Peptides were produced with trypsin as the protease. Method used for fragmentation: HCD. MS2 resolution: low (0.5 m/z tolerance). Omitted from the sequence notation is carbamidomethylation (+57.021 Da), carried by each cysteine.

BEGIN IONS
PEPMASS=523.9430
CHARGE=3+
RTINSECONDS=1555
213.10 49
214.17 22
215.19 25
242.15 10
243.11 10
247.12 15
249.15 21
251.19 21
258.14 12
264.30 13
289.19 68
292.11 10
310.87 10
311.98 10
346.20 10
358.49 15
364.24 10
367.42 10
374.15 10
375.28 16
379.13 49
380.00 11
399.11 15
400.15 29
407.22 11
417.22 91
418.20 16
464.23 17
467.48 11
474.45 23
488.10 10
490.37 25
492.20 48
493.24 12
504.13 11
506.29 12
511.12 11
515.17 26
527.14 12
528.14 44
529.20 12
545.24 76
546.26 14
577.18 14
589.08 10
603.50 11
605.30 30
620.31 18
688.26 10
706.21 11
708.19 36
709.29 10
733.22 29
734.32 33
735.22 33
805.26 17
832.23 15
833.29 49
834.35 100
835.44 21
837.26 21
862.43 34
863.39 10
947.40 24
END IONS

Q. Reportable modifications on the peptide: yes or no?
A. No reportable modification.

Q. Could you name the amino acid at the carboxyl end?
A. Residue: arginine (R).

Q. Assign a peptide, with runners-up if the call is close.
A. IQHLIQEYQQGGR, confident, 99%

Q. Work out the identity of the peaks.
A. 242.15 b2, 289.19 y3, 367.42 b6 2+, 379.13 b3, 380.00 b3 13C, 399.11 y4-H2O, 400.15 y4-NH3, 417.22 y4, 418.20 y4 13C, 464.23 a4, 492.20 b4, 493.24 b4 13C, 528.14 y5-NH3, 529.20 y5-NH3 13C, 545.24 y5, 546.26 y5 13C, 577.18 b9 2+, 605.30 b5, 708.19 y6, 709.29 y6 13C, 837.26 y7, 862.43 b7, 863.39 b7 13C